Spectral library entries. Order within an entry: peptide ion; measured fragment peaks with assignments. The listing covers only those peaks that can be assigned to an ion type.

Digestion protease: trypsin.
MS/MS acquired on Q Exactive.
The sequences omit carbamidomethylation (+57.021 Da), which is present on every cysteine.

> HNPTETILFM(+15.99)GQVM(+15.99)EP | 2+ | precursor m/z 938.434
[
252.1083 [100] (b2+),
906.4649 [93] (b8+),
277.0844 [82] (M(+15.99)E internal),
227.1019 [77] (y2-H2O+),
793.3814 [68] (b7+),
1053.5321 [56] (b9+),
392.1468 [42] (y3+),
376.1525 [42] (VM(+15.99)E internal),
579.2502 [39] (b5+),
775.3701 [37] (b7-H2O+),
116.0704 [35] (y1+),
1200.5654 [30] (b10+),
1385.6499 [30] (b12+),
110.0711 [28] (imm. H),
247.1102 [27] (VM(+15.99) internal),
1484.7090 [26] (b13+),
333.1211 [26] (M(+15.99)GQ internal),
259.0737 [25] (M(+15.99)E-H2O internal),
249.0891 [24] (M(+15.99)E-CO internal),
432.1900 [22] (M(+15.99)GQV internal),
561.2339 [22] (b5-H2O+),
742.8613 [22] (b13++),
662.2874 [21] (b6-H2O+),
680.2958 [19] (b6+),
480.1901 [18] (FM(+15.99)GQ internal),
765.3877 [16] (a7+),
600.7877 [14] (b10++),
120.0806 [12] (imm. F),
888.4540 [12] (b8-H2O+)
]
How sure: 0.99